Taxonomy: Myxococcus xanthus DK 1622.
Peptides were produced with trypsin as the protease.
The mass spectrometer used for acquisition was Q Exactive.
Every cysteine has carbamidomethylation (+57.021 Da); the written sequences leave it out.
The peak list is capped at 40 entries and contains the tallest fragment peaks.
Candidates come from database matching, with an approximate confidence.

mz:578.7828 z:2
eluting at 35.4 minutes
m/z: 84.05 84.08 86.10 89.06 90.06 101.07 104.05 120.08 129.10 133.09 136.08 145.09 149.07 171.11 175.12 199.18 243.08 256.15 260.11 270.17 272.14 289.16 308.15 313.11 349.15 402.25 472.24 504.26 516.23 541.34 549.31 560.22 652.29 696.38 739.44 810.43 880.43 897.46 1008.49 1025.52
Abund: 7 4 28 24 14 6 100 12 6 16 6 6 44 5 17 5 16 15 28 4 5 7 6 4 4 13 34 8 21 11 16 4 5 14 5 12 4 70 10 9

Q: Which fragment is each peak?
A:
175.12 y1
289.16 y2
402.25 y3
549.31 y4
696.38 y5
810.43 y6
897.46 y7
1025.52 y8
260.11 b2
272.14 y2-NH3
880.43 y7-NH3
1008.49 y8-NH3
504.26 y8-H2O(2+)
243.08 b2-NH3
349.15 int(SNF)
84.05 imm. Q-NH3
86.10 imm. L/I
101.07 imm. Q
104.05 imm. M
120.08 imm. F

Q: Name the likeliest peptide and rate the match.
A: MQSNFFLNR (prob. 99%)

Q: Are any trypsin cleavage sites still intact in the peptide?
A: There are none.

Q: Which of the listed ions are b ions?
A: b2.

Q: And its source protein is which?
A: TadE-like domain-containing protein (MXAN_1146, Q1DD67), residues 232 to 240.

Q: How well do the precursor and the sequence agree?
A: Computed m/z 578.7820, giving +1.3 ppm error.